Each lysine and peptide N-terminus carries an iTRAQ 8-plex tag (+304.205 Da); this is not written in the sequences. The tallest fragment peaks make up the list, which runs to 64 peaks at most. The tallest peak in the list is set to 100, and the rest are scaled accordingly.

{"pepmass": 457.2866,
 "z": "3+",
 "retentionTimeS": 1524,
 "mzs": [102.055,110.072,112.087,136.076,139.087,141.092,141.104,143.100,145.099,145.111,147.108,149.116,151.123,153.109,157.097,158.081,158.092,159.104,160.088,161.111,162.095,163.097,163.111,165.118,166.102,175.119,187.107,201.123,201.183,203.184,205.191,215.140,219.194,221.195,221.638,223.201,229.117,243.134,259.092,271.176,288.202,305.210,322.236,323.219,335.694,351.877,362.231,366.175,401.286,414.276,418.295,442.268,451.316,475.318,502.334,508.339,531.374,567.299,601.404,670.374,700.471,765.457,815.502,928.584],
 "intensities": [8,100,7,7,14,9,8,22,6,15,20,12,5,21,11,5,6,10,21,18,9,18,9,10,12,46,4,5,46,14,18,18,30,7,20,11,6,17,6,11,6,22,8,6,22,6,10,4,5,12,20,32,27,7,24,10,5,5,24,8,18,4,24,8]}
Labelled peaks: y1 +R at 175.119 | y2 +L at 288.202 | y3 +L at 401.286 | y4 +T at 502.334 | y5 +V at 601.404 | y6 +V at 700.471 | y7 +D at 815.502 | y8 +L at 928.584 | b1 +H at 442.268 | b1(2+) at 221.638 | b3 +LD at 670.374 | b3(2+) at 335.694 | y1-NH3 at 158.092 | y2-NH3 at 271.176 | a1 at 414.276 | imm. H at 110.072 | imm. R-NH3 at 112.087 | intact tag at 305.210
Best candidate: HLDVVTLLR (confidence 99%)
Modified residues: only the fixed ones | Chemical formula: C55[13C]7H108N17[15N]O16 | Monoisotopic mass: 1368.8396 Da | Error: -1.2 ppm | Explained intensity: 41% | Bond coverage: 8 of 8 | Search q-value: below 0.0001 | Observed mass: 1368.838 Da | Order not shown by the fragments: none

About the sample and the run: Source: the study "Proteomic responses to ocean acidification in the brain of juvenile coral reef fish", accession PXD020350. The sample originates from Acanthochromis polyacanthus. The protease here was trypsin. Data were collected on Q Exactive HF.